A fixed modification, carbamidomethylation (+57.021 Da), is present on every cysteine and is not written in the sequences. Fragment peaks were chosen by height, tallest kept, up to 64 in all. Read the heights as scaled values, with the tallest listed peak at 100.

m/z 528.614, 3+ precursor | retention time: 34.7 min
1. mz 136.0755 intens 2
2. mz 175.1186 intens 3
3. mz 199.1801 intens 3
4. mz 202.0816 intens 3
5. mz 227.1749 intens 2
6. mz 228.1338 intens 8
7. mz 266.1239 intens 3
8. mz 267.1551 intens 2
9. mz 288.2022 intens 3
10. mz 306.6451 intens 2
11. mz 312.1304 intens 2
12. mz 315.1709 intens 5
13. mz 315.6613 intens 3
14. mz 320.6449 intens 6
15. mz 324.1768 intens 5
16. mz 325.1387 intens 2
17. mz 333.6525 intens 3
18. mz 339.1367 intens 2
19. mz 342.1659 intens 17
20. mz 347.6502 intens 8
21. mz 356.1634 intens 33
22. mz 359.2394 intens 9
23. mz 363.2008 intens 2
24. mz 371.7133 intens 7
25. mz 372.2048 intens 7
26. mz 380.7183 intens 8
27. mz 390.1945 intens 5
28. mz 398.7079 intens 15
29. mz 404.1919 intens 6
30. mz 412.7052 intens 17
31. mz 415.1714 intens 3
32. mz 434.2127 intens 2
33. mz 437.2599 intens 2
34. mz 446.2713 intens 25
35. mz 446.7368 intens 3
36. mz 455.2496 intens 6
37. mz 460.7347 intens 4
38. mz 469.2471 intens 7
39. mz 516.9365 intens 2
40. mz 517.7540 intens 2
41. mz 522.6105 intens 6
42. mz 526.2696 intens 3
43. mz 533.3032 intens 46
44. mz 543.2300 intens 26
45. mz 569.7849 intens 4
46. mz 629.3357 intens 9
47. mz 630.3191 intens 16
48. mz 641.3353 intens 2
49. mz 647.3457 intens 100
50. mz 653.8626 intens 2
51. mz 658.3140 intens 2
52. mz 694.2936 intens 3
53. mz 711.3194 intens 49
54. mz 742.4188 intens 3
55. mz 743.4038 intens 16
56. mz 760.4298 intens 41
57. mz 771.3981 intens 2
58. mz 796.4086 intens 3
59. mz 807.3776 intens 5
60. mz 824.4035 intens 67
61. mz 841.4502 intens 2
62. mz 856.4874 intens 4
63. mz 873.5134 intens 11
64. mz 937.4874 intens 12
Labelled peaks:
y1 +R: 175.1186
y2 +L: 288.2022
y3 +A: 359.2394
y4 +S: 446.2713
y5 +S: 533.3032
y5^2+: 267.1551
y6 +N: 647.3457
y6^2+: 324.1768
y7 +L: 760.4298
y7^2+: 380.7183
y8 +I: 873.5134
y8^2+: 437.2599
y12^2+: 653.8626
b3 +NYH: 415.1714
b4 +Q: 543.2300
b5^2+ +P: 320.6449
b6 +A: 711.3194
b6^2+: 356.1634
b7 +I: 824.4035
b7^2+: 412.7052
b8 +L: 937.4874
b8^2+: 469.2471
b9^2+ +N: 526.2696
b10^2+ +S: 569.7849
y6-H2O: 629.3357
y6-NH3: 630.3191
y6-H2O^2+: 315.1709
y6-NH3^2+: 315.6613
y7-H2O: 742.4188
y7-NH3: 743.4038
y7-H2O^2+: 371.7133
y7-NH3^2+: 372.2048
y8-NH3: 856.4874
b5-NH3^2+: 312.1304
b6-NH3: 694.2936
b6-NH3^2+: 347.6502
b7-NH3: 807.3776
b7-NH3^2+: 404.1919
b8-NH3^2+: 460.7347
b9-NH3^2+: 517.7540
a7: 796.4086
parent-H2O^3+: 522.6105
internal IL-CO: 199.1801
internal NS: 202.0816
internal IL: 227.1749
internal LN: 228.1338
internal HQ: 266.1239
internal HQPA: 434.2127
imm. Y: 136.0755
Best match: NYHQPAILNSSALR - 99%
Mods: none | Chemical formula: C69H110N22O21 | Observed mass: 1582.820 Da

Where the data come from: Sample details: run type: standard. Method used for fragmentation: HCD. Material: synthetic peptides.